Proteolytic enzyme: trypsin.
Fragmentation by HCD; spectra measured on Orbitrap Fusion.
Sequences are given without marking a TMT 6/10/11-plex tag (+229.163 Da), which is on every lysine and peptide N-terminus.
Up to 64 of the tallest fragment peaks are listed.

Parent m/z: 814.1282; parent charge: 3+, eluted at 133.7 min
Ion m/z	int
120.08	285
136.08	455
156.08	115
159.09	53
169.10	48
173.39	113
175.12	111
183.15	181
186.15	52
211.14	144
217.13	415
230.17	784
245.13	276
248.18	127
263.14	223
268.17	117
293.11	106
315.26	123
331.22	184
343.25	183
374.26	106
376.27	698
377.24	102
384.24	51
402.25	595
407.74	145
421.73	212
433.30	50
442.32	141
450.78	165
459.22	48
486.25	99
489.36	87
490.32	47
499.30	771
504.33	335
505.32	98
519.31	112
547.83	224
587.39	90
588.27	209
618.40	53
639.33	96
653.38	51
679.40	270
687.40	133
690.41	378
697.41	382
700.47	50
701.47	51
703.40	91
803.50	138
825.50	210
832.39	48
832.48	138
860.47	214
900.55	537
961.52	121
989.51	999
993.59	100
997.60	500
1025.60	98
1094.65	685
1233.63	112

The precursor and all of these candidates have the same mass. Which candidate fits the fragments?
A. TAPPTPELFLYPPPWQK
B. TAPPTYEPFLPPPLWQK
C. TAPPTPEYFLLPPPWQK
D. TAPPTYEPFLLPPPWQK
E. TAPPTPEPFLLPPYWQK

Answer: B
Per candidate, the matched b and y ions number 7 for A, 16 for B, 10 for C, 12 for D and 7 for E.

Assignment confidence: 0.99
Peak identities: b(7)+ (989.51), whole tag (230.17), b(3)+ (499.30), y(1)+ (376.27), y(7)+ (1094.65), b(2)+ (402.25), y(5)+ (900.55), y(6)+ (997.60), imm(Y) (136.08), internal PF-CO (217.13), b(5)+ (697.41), y(3)+ (690.41), y(2)+ (504.33), imm(F) (120.08), internal PF (245.13), b(5)-H2O+ (679.40), y(7)++ (547.83), b(6)+ (860.47), internal PPTYE (588.27), b(1)+ (331.22), internal LP-CO (183.15), y(5)++ (450.78), internal LP (211.14), y(4)+ (803.50), a(6)+ (832.48), a(7)+ (961.52), b(9)+ (1233.63), internal YE (293.11), a(2)+ (374.26), imm(W) (159.09), b(2)-H2O+ (384.24), internal PPTY (459.22), internal AP (169.10)